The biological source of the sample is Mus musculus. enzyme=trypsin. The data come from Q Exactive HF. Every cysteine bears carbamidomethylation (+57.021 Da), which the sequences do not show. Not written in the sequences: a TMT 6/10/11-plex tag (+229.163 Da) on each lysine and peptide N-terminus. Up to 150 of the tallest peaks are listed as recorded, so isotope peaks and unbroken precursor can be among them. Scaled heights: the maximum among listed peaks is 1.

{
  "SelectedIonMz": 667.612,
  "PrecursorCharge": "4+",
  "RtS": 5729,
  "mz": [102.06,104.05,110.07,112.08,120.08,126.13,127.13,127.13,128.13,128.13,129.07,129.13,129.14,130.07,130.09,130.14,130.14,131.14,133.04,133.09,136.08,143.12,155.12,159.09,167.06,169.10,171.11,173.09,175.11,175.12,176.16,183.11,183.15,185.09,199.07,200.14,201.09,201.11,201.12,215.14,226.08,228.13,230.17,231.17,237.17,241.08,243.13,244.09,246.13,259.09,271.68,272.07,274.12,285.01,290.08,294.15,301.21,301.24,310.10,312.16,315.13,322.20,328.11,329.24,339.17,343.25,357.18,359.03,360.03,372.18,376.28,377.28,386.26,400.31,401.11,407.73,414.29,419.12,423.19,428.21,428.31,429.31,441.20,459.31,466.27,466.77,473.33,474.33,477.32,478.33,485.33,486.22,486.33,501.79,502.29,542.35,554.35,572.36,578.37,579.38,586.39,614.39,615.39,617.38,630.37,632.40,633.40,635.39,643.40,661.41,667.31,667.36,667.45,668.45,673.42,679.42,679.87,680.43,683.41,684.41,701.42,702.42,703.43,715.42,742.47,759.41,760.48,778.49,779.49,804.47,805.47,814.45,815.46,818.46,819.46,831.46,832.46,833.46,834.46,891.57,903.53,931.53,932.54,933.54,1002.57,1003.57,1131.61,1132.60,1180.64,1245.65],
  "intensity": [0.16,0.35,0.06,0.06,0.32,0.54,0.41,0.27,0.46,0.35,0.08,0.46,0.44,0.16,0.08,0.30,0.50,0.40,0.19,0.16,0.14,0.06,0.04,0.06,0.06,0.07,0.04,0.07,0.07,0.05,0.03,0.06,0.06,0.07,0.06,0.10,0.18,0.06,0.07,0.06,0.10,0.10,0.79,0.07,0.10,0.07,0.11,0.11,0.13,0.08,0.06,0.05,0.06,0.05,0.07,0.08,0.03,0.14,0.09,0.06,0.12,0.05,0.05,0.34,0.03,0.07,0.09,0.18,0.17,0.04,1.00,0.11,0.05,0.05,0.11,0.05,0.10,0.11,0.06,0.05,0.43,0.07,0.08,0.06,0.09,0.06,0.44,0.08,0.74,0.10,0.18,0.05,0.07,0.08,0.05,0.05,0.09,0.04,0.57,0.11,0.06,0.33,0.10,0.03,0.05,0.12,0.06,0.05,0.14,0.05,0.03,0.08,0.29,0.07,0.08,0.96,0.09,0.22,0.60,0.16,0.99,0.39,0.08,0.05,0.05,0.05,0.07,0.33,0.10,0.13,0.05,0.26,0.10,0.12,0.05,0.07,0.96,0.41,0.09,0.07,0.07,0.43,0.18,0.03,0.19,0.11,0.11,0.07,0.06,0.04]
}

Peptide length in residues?
Residue count: 19.

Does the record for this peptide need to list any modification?
Nope.

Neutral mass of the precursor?
2666.419 Da, found by subtracting 1.00728 from the m/z and multiplying the difference by 4.

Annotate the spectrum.
376.28 y1 +K | 477.32 y2 +T | 578.37 y3 +T | 679.42 y4 +T | 778.49 y5 +V | 891.57 y6 +I | 1180.64 y8 +EC | 329.24 b1 +V | 428.31 b2 +V | 614.39 b3 +W | 701.42 b4 +S | 832.46 b5 +M | 931.53 b6 +V | 1002.57 b7 +A | 1131.61 b8 +E | 1245.65 b9 +N | 459.31 y2-18 | 661.41 y4-18 | 760.48 y5-18 | 683.41 b4-18 | 814.45 b5-18 | 301.24 a1 | 400.31 a2 | 586.39 a3 | 673.42 a4 | 804.47 a5 | 903.53 a6 | 143.12 int. VA-28 | 171.11 int. VA | 173.09 int. AE-28 | 183.11 int. VT-18 | 200.14 int. NL-28 | 201.09 int. AE | 201.12 int. VT | 215.14 int. LE-28 | 226.08 int. EN-18 | 228.13 int. NL | 241.08 int. EE-18 | 243.13 int. LE | 244.09 int. EN | 246.13 int. CI-28 | 259.09 int. EE | 272.07 int. EC-18 | 274.12 int. CI | 290.08 int. EC | 315.13 int. AEN | 339.17 int. ENL-18 | 357.18 int. ENL | 372.18 int. LEE | 401.11 int. EEC-18 | 419.12 int. EEC | 428.21 int. AENL | 486.22 int. ENLE | 102.06 imm. E | 104.05 imm. M | 133.04 imm. C(cam) | 159.09 imm. W | 230.17 whole tag | 126.13 reporter ion | 127.13 reporter ion | 127.13 reporter ion | 128.13 reporter ion | 128.13 reporter ion | 129.13 reporter ion | 129.14 reporter ion | 130.14 reporter ion | 130.14 reporter ion | 131.14 reporter ion | 231.17 whole tag iso1 | 377.28 y1 iso1 | 429.31 b2 iso1 | 478.33 y2 iso1 | 579.38 y3 iso1 | 615.39 b3 iso1 | 680.43 y4 iso1 | 684.41 b4-18 iso1 | 702.42 b4 iso1 | 703.43 b4 iso2 | 779.49 y5 iso1 | 805.47 a5 iso1 | 815.46 b5-18 iso1 | 833.46 b5 iso1 | 834.46 b5 iso2 | 932.54 b6 iso1 | 933.54 b6 iso2 | 1003.57 b7 iso1

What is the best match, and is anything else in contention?
  VVWSMVAENLEECIVTTTK 99%

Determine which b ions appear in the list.
b1, b2, b3, b4, b5, b6, b7, b8 and b9.